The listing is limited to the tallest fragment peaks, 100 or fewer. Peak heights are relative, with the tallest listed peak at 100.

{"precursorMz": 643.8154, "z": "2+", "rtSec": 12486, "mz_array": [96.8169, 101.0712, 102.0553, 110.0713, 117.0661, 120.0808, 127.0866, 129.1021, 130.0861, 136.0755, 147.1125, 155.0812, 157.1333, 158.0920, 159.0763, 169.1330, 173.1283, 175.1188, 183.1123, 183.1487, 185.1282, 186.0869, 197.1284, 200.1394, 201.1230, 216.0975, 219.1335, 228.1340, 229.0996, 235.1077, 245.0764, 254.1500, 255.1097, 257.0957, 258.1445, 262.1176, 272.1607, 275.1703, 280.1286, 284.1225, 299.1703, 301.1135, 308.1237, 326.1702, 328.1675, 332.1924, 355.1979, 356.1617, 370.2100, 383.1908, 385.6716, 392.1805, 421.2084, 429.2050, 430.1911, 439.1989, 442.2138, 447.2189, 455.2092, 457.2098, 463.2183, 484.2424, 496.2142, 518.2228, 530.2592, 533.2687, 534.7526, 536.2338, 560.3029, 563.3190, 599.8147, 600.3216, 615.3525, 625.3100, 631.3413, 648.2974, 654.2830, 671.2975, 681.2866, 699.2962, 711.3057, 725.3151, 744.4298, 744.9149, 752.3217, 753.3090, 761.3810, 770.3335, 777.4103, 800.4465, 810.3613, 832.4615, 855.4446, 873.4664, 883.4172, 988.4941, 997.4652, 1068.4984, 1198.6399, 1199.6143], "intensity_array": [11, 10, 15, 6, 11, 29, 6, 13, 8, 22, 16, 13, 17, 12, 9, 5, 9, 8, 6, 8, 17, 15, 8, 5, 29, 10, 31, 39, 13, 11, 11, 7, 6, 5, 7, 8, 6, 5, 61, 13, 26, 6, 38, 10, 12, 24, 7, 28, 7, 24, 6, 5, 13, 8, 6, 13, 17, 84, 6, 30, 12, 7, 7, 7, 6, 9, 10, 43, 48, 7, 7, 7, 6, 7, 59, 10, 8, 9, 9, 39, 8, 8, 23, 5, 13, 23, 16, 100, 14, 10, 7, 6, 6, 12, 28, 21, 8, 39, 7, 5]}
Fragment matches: 219.1335 is y2 +LS | 308.1237 is b2 +[Carbamidomethyl]-SY | 421.2084 is b3 +L | 536.2338 is b4 +D | 699.2962 is b5 +Y | 770.3335 is b6 +A | 883.4172 is b7 +I | 997.4652 is b8 +N | 1068.4984 is b9 +A | 201.1230 is y2-H2O | 272.1607 is y3-H2O | 518.2228 is b4-H2O | 681.2866 is b5-H2O | 752.3217 is b6-H2O | 117.0661 is a1 | 280.1286 is a2 | 671.2975 is a5 | 299.1703 is internal AIN | 370.2100 is internal AINA | 392.1805 is internal YLD | 463.2183 is internal LDYA | 136.0755 is immonium Y
Likeliest peptide: [Carbamidomethyl]-SYLDYAINALS
Conf.: 70%
Alternatives: none of these (confidence 30%)
Precursor neutral mass: 1285.616 Da

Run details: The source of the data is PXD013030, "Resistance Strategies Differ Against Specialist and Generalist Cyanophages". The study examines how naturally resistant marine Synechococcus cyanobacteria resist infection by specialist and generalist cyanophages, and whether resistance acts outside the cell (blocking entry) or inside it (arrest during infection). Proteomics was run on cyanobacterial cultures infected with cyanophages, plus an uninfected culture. Recorded for this sample: organism: Synechococcus; treatment: cyanophage infection. Digestion of the proteins employed trypsin. The instrument was Q Exactive, and the fragmentation method was HCD.